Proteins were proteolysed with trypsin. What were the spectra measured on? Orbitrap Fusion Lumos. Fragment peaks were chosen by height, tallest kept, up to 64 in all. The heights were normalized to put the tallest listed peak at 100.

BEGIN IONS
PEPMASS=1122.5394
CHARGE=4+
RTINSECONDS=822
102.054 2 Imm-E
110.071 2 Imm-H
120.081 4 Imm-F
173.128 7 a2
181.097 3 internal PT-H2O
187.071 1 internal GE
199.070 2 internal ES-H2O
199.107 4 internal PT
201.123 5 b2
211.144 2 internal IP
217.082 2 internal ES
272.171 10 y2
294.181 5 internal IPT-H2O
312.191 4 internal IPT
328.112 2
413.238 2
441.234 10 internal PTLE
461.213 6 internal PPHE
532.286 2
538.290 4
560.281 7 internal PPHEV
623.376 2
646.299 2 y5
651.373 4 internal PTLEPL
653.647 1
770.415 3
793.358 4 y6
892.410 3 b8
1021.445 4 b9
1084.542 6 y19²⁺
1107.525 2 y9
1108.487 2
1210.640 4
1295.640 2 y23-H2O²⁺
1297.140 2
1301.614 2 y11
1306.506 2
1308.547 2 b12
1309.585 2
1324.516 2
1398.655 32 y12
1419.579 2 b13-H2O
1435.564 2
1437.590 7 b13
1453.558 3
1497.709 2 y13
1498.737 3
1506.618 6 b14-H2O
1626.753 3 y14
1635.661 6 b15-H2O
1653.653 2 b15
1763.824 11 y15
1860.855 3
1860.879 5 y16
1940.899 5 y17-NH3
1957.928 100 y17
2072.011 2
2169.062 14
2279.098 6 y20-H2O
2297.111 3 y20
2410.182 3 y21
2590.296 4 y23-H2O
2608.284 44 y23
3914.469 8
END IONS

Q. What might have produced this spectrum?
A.
1) SLFGDDEKETGEESEIIPTLEPLPPHEVPGHQSVFMNEPR | 0.99

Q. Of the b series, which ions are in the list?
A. b2, b8, b9, b12, b13 and b15.

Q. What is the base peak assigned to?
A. m/z 1957.928 corresponds to y17, i.e. the last 17 residues (PPHEVPGHQSVFMNEPR), charge 1+.

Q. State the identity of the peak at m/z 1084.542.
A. The ion y19²⁺ gives the peak at m/z 1084.542; it corresponds to the last 19 residues (PLPPHEVPGHQSVFMNEPR), charge 2+.

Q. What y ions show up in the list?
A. y2, y5, y6, y9, y11, y12, y13, y14, y15, y16, y17, y19, y20, y21 and y23.